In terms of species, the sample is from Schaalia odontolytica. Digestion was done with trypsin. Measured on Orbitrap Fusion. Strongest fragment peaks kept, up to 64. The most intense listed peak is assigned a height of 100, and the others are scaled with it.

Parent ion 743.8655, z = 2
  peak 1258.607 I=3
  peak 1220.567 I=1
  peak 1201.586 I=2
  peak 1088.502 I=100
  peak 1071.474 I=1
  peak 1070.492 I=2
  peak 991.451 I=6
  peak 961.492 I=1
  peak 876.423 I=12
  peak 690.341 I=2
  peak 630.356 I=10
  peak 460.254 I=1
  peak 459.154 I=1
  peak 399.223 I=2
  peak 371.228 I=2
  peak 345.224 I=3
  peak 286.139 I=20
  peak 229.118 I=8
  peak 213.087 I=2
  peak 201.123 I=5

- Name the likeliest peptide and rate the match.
  DLGLPDMDGLDVAR [99%]

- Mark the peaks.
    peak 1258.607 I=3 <y_12>
  peak 1220.567 I=1 <unknown>
  peak 1201.586 I=2 <y_11>
  peak 1088.502 I=100 <y_10>
  peak 1071.474 I=1 <y_10-NH3>
  peak 1070.492 I=2 <y_10-H2O>
  peak 991.451 I=6 <y_9>
  peak 961.492 I=1 <unknown>
  peak 876.423 I=12 <y_8>
  peak 690.341 I=2 <unknown>
  peak 630.356 I=10 <y_6>
  peak 460.254 I=1 <y_4>
  peak 459.154 I=1 <internal PDMD>
  peak 399.223 I=2 <b_4>
  peak 371.228 I=2 <a_4>
  peak 345.224 I=3 <y_3>
  peak 286.139 I=20 <b_3>
  peak 229.118 I=8 <b_2>
  peak 213.087 I=2 <internal PD>
  peak 201.123 I=5 <a_2>

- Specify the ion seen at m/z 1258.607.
  The peak at m/z 1258.607 comes from y_12, that is, the last 12 residues (GLPDMDGLDVAR), charge 1+.

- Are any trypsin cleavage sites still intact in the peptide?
  The peptide contains none.